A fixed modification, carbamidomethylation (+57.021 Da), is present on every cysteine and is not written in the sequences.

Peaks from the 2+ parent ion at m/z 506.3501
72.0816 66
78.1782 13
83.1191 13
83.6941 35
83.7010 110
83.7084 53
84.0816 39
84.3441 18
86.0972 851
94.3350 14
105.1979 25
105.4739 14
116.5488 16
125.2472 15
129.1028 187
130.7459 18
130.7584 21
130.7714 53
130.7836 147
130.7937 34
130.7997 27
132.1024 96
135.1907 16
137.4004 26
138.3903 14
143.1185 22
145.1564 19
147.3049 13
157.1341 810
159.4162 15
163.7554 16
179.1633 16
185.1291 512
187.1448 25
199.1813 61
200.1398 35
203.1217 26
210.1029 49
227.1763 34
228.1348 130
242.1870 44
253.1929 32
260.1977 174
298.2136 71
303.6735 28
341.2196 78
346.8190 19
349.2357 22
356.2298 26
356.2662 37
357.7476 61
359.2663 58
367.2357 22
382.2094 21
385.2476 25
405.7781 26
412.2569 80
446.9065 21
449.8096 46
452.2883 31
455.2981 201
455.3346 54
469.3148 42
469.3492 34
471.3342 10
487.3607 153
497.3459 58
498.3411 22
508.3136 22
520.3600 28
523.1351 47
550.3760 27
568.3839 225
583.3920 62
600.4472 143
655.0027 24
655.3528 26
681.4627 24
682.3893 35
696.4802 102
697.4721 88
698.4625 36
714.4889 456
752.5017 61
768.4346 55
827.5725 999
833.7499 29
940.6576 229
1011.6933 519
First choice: ALLNIKVKL - 0.99
Modifications: none
Theoretical neutral mass: 1010.6852 Da
Precursor error: +0.4 ppm
Explained intensity: 74%
Neutral mass: 1010.686 Da
Explained peaks: 827.5725 -> y7; 86.0972 -> imm. L/I; 157.1341 -> a2; 1011.6933 -> precursor; 185.1291 -> b2; 714.4889 -> y6; 940.6576 -> y8; 455.2981 -> internal-NIKV; 260.1977 -> y2; 487.3607 -> y4; 600.4472 -> y5; 228.1348 -> internal-LN; 132.1024 -> y1; 412.2569 -> b4; 341.2196 -> internal-LLN; 298.2136 -> b3; 72.0816 -> imm. V; 199.1813 -> internal-LL-CO; 357.7476 -> y6++; 752.5017 -> b7; 497.3459 -> precursor-H2O++; 359.2663 -> y3; 242.1870 -> y2-H2O; 469.3148 -> internal-LNIK; 84.0816 -> imm. K-NH3; 356.2662 -> internal-KVK; 200.1398 -> internal-LN-CO; 227.1763 -> internal-LL; 469.3492 -> y4-H2O; 405.7781 -> y7-NH3++; 356.2298 -> internal-NIK; 349.2357 -> y6-NH3++; 508.3136 -> b5-NH3

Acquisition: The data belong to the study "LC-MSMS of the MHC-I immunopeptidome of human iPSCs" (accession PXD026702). In terms of species, the sample is from Homo sapiens. The sample: strain: hiPSC22; material: cells; treatment: interferon gamma; dose: 40 ng/mL; time: 72 hours; extract: MHC class I immunoprecipitation (W6/32). The experiment did not involve protease digestion of the sample. The instrument used was Q Exactive HF.